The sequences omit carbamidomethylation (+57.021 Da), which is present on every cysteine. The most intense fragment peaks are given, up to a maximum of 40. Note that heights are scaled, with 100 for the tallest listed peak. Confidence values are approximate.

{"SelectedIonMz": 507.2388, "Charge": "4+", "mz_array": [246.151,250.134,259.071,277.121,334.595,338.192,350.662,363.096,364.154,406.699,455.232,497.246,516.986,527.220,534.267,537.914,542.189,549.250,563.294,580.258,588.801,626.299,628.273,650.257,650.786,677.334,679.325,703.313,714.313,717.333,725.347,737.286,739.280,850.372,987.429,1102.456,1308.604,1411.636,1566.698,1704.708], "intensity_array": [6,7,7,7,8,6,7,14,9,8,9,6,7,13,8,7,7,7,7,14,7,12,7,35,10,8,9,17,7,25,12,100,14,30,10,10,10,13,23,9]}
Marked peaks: 650.257 (y5) | 737.286 (y6 +S) | 850.372 (y7 +L) | 987.429 (y8 +H) | 1102.456 (y9 +N[Deamidated]) | 1566.698 (y13) | 1411.636 (y12-H2O) | 363.096 (internal SCD)
ID: AKYPHEVVN[Deamidated]HLSCDEAR
Probability correct: 85%
Alternatives: n/a
Molecular formula: C86H132N26O29S | Share of listed intensity explained: 44% | Bonds covered: 6 of 16 | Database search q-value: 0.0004 | Residues whose order the peaks leave open: A1-P4, H5-V8, C13-R17

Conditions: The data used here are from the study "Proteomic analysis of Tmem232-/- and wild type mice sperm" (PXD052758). Taxonomy: Mus musculus. Protease for the digest: trypsin. The mass spectrometer used for acquisition was timsTOF Pro. Multiply charged fragments may be listed at their singly charged m/z, since the data were charge-deconvoluted.